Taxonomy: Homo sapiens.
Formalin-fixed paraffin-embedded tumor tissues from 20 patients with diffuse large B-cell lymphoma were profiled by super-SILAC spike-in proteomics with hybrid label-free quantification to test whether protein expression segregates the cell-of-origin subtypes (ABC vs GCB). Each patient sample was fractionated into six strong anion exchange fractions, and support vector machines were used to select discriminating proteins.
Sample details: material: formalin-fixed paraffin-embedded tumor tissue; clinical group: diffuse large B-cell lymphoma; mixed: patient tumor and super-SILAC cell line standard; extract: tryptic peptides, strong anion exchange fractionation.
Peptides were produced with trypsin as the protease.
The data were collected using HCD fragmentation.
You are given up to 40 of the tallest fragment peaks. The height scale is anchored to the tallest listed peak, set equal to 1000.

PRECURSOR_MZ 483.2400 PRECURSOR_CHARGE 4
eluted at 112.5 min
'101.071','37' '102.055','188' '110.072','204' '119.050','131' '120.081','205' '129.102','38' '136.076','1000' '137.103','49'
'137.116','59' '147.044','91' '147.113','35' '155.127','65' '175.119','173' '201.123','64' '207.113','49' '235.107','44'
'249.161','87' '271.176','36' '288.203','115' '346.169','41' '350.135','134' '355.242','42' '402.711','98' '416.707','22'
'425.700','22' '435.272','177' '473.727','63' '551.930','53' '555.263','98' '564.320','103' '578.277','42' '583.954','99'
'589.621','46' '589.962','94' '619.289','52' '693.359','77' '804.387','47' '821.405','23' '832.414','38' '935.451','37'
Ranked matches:
* YLDRYFHNQEEFLR, 99%
Calculated monoisotopic mass: 1928.9169 Da
Explained intensity: 68%
Protein: HLA class II histocompatibility antigen, DR beta 3 chain (HLA-DRB3, P79483)
Protein's organism: Homo sapiens
Neutral mass: 1928.931 Da
Fragment annotation:
175.119	y(1)
288.203	y(2)
435.272	y(3)
564.320	y(4)
693.359	y(5)
821.405	y(6)
935.451	y(7)
551.930	y(12)+++
589.621	y(13)+++
555.263	b(8)++
619.289	b(9)++
271.176	y(2)-NH3
804.387	y(6)-NH3
249.161	a(2)
101.071	Imm-Q
102.055	Imm-E
110.072	Imm-H
120.081	Imm-F
136.076	Imm-Y